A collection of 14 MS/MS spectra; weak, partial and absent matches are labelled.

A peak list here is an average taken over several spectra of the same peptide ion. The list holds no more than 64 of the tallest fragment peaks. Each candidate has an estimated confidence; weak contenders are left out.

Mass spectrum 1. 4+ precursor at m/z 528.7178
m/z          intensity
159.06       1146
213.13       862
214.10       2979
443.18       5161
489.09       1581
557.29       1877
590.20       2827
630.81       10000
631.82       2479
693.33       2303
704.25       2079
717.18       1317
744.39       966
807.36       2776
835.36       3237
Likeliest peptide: C[+57.0215]AHHNNHYDGAMNFMHR
Reliability: high, 90%
Could also be: none
Mods: carbamidomethylation on C1
From protein: Catalase isozyme 3 (CAT3, P18123)
Protein's organism: Zea mays
Annotation: 443.18 = y3, 590.20 = y4, 704.25 = y5, 835.36 = y6, 557.29 = b14+++, 214.10 = b2-H2O, 717.18 = b6-NH3

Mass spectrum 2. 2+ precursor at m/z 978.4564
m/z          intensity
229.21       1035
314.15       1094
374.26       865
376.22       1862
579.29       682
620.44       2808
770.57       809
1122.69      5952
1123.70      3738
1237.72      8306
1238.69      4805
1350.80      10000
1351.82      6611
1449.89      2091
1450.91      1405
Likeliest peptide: DDM[+15.9949]EVLDEPLYANFLR
Reliability: high, 90%
Could also be: none
Mods: oxidation on M3
Annotation: 620.44 = y5, 1122.69 = y9, 1237.72 = y10, 1350.80 = y11, 1449.89 = y12, 1123.70 = y9 iso1, 1238.69 = y10 iso1, 1351.82 = y11 iso1, 1450.91 = y12 iso1

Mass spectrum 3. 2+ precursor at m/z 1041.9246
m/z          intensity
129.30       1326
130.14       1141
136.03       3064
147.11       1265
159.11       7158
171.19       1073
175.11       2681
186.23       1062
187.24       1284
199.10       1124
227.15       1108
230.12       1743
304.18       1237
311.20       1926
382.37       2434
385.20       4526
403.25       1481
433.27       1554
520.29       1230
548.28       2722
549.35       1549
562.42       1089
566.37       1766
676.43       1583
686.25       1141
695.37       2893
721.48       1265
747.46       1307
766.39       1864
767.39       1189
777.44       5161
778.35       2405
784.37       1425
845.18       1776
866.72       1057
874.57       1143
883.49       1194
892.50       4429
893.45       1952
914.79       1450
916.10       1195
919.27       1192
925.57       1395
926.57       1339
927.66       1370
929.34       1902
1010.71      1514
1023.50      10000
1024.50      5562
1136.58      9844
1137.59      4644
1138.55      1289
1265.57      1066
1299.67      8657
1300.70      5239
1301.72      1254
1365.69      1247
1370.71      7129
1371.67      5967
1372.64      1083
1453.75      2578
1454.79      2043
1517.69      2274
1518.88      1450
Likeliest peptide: ESWYM[+15.9949]AYIMDTNEEER
Reliability: very high, 99%
Could also be: none
Mods: oxidation on M5
Annotation: 175.11 = y1, 304.18 = y2, 433.27 = y3, 562.42 = y4, 676.43 = y5, 777.44 = y6, 892.50 = y7, 1023.50 = y8, 1136.58 = y9, 1299.67 = y10, 1370.71 = y11, 1517.69 = y12, 403.25 = b3, 566.37 = b4, 784.37 = b6, 199.10 = b2-H2O, 385.20 = b3-H2O, 548.28 = b4-H2O, 695.37 = b5-H2O, 766.39 = b6-H2O, 136.03 = Y immonium, 159.11 = W immonium, 767.39 = b6-H2O iso1, 778.35 = y6 iso1, 893.45 = y7 iso1, 1024.50 = y8 iso1, 1137.59 = y9 iso1, 1300.70 = y10 iso1, 1371.67 = y11 iso1, 1518.88 = y12 iso1

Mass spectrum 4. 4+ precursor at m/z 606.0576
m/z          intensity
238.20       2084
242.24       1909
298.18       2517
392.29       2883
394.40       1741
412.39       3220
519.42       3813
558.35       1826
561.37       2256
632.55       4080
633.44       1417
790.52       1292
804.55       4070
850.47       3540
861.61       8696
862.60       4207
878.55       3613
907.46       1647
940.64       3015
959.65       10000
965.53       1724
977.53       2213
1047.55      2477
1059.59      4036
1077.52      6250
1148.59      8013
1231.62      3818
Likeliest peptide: DVTADDFHYGGLATPGTALKPFK
Reliability: high, 90%
Could also be: none
Mods: none
Annotation: 519.42 = y4, 632.55 = y5, 804.55 = y7, 861.61 = y8, 1059.59 = y10, 561.37 = b10++, 940.64 = y9-H2O, 298.18 = b3-H2O, 633.44 = y5 iso1, 862.60 = y8 iso1

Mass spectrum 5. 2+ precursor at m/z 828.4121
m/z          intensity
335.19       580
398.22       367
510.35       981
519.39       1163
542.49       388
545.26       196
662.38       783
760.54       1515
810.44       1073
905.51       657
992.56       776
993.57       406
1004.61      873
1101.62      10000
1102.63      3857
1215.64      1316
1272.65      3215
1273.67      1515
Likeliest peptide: AIAQGNPDEVAAALC[+57.0215]R
Reliability: high, 90%
Could also be: none
Mods: carbamidomethylation on C15
Annotation: 335.19 = y2, 519.39 = y4, 760.54 = y7, 1004.61 = y9, 1101.62 = y10, 1215.64 = y11, 1272.65 = y12, 542.49 = y10-H2O++, 1102.63 = y10 iso1, 1273.67 = y12 iso1

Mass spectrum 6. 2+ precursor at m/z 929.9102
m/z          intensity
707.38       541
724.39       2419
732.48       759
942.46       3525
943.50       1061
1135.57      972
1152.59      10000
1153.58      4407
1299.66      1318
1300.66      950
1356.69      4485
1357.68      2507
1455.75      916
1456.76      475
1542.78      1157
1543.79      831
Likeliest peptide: C[+57.0215]GVSVGFPISMSTDC[+57.0215]NK
Reliability: high, 90%
Could also be: none
Mods: carbamidomethylation on C1 and carbamidomethylation on C15
Annotation: 724.39 = y6, 942.46 = y8, 1152.59 = y10, 1299.66 = y11, 1356.69 = y12, 1455.75 = y13, 1542.78 = y14, 1135.57 = b11, 943.50 = y8 iso1, 1153.58 = y10 iso1, 1300.66 = y11 iso1, 1357.68 = y12 iso1, 1456.76 = y13 iso1, 1543.79 = y14 iso1

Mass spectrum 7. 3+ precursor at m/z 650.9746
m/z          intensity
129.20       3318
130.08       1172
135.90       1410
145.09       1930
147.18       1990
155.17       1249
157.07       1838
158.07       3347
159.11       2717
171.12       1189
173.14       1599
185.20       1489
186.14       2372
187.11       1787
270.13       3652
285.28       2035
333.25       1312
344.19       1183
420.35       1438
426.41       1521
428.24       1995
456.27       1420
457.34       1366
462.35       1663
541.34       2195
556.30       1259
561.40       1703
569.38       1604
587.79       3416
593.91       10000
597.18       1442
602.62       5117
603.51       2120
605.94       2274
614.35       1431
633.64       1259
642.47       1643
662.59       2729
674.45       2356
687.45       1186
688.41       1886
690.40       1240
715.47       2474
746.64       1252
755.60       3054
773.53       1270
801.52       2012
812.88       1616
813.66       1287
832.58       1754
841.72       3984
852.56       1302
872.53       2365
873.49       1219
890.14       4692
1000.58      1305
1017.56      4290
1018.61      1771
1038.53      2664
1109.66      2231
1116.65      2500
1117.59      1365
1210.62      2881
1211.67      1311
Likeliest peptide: ATPGDWLTAGEHTGHSWK
Reliability: very high, 99%
Could also be: none
Mods: none
Annotation: 147.18 = y1, 333.25 = y2, 420.35 = y3, 614.35 = y5, 715.47 = y6, 852.56 = y7, 1038.53 = y9, 1109.66 = y10, 1210.62 = y11, 605.94 = y11++, 662.59 = y12++, 755.60 = y13++, 812.88 = y14++, 841.72 = y15++, 890.14 = y16++, 593.91 = y16+++, 173.14 = b2, 270.13 = b3, 602.62 = b17+++, 129.20 = y1-H2O, 155.17 = b2-H2O, 541.34 = b11-H2O++, 145.09 = a2, 1211.67 = y11 iso1

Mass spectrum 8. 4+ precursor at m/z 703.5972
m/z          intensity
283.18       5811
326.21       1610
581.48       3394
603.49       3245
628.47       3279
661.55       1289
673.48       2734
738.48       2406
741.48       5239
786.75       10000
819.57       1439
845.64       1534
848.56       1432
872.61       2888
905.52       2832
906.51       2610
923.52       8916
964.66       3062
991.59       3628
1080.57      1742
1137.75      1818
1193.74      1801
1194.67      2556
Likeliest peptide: EAVHATEQGFAVGMHAALHINPYYGK
Reliability: low, 60%
Could also be: none
Annotation: 741.48 = y6, 991.59 = y8, 786.75 = y14++, 738.48 = b7, 923.52 = b9, 848.56 = b8-H2O, 905.52 = b9-H2O, 845.64 = b17-H2O++, 581.48 = y16+++ or a6

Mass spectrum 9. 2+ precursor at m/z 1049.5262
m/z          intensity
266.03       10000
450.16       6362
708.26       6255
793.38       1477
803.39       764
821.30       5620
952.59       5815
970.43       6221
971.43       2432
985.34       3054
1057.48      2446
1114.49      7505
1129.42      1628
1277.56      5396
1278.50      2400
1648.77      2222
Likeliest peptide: AGHAIEELYGSPQDVEGVVK
Reliability: high, 90%
Could also be: none
Mods: none
Annotation: 970.43 = y9, 1057.48 = y10, 1114.49 = y11, 1277.56 = y12, 1648.77 = y15, 985.34 = y18++, 266.03 = b3, 450.16 = b5, 708.26 = b7, 821.30 = b8, 803.39 = b8-H2O, 793.38 = a8, 971.43 = y9 iso1, 1278.50 = y12 iso1

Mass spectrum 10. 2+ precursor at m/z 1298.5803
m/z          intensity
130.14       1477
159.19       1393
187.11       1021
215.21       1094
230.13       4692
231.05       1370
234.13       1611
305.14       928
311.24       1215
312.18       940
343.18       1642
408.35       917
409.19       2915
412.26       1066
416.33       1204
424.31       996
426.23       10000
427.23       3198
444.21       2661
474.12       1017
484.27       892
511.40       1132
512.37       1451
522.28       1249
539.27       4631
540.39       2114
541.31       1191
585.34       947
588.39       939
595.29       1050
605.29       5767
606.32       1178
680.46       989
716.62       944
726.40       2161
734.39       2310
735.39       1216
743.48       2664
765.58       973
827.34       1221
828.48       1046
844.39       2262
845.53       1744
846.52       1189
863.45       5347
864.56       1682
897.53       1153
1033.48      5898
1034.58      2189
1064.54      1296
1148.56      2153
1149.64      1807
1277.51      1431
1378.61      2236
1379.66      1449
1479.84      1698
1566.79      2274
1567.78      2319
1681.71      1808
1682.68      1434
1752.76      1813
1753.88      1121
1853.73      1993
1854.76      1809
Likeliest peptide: DNLTLWTADSTTEDGIEEGNEASK
Reliability: very high, 99%
Could also be: none
Mods: none
Annotation: 234.13 = y2, 305.14 = y3, 605.29 = y6, 734.39 = y7, 863.45 = y8, 1033.48 = y10, 1148.56 = y11, 1277.51 = y12, 1378.61 = y13, 1566.79 = y15, 1681.71 = y16, 1752.76 = y17, 1853.73 = y18, 230.13 = b2, 343.18 = b3, 444.21 = b4, 743.48 = b6, 844.39 = b7, 130.14 = y1-NH3, 426.23 = b4-H2O, 539.27 = b5-H2O, 726.40 = b6-NH3, 827.34 = b7-NH3, 897.53 = b8-H2O, 159.19 = W immonium, 427.23 = b4-H2O iso1, 540.39 = b5-H2O iso1, 606.32 = y6 iso1, 735.39 = y7 iso1, 864.56 = y8 iso1, 1034.58 = y10 iso1, 1149.64 = y11 iso1, 1379.66 = y13 iso1, 1567.78 = y15 iso1, 1682.68 = y16 iso1, 1753.88 = y17 iso1, 1854.76 = y18 iso1

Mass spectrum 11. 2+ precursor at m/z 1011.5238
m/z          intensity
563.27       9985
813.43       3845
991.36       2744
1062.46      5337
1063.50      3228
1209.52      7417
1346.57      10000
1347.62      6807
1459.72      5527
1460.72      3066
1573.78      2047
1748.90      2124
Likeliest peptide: AIHQLLHFAVSDVSDDVR
Reliability: high, 90%
Could also be: none
Mods: none
Annotation: 991.36 = y9, 1062.46 = y10, 1209.52 = y11, 1346.57 = y12, 1459.72 = y13, 563.27 = b5, 813.43 = b7, 1748.90 = b16, 1063.50 = y10 iso1, 1347.62 = y12 iso1, 1460.72 = y13 iso1

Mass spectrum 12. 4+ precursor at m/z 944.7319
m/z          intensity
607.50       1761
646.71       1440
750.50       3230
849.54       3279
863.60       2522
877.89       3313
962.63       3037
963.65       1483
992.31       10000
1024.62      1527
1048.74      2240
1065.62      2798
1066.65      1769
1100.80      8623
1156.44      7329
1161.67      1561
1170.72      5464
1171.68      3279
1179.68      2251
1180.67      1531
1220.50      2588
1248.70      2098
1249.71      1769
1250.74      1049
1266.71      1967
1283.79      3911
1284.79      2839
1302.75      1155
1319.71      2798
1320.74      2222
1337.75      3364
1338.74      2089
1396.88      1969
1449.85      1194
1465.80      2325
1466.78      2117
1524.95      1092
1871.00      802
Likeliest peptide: ELLLHQESDNSAQLSQIDTEQLLAHLVETEMIK
Reliability: very high, 99%
Could also be: none
Mods: none
Annotation: 750.50 = y6, 849.54 = y7, 962.63 = y8, 1170.72 = y10, 1283.79 = y11, 1396.88 = y12, 1524.95 = y13, 992.31 = y17++, 1156.44 = y20++, 1220.50 = y21++, 863.60 = b7, 1065.62 = b9, 1179.68 = b10, 1266.71 = b11, 1337.75 = b12, 1465.80 = b13, 1161.67 = b10-H2O, 1248.70 = b11-H2O, 1319.71 = b12-H2O, 963.65 = y8 iso1, 1066.65 = b9 iso1, 1171.68 = y10 iso1, 1180.67 = b10 iso1, 1284.79 = y11 iso1, 1338.74 = b12 iso1, 1466.78 = b13 iso1

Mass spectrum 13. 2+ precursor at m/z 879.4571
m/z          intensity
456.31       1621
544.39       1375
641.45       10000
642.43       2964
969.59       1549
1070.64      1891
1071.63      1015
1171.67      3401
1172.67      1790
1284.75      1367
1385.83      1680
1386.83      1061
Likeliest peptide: DGSITLTTSQLPPHYK
Reliability: high, 90%
Could also be: none
Mods: none
Annotation: 544.39 = y4, 641.45 = y5, 969.59 = y8, 1070.64 = y9, 1171.67 = y10, 1284.75 = y11, 1385.83 = y12, 456.31 = b5-H2O, 642.43 = y5 iso1, 1071.63 = y9 iso1, 1172.67 = y10 iso1, 1386.83 = y12 iso1

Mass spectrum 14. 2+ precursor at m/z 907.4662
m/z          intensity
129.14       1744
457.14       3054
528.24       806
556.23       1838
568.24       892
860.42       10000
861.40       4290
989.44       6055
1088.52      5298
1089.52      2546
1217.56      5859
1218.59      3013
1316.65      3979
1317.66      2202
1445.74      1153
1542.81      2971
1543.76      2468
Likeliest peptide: ATVPEVEVEPMVEVSAK
Reliability: high, 90%
Could also be: none
Mods: none
Annotation: 860.42 = y8, 989.44 = y9, 1088.52 = y10, 1217.56 = y11, 1316.65 = y12, 1445.74 = y13, 1542.81 = y14, 129.14 = y1-H2O, 861.40 = y8 iso1, 1089.52 = y10 iso1, 1218.59 = y11 iso1, 1317.66 = y12 iso1, 1543.76 = y14 iso1

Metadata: Sample organism: Zea mays. Note that fragmentation was by HCD. Fragments were measured at unit resolution, so match them within 0.5 m/z.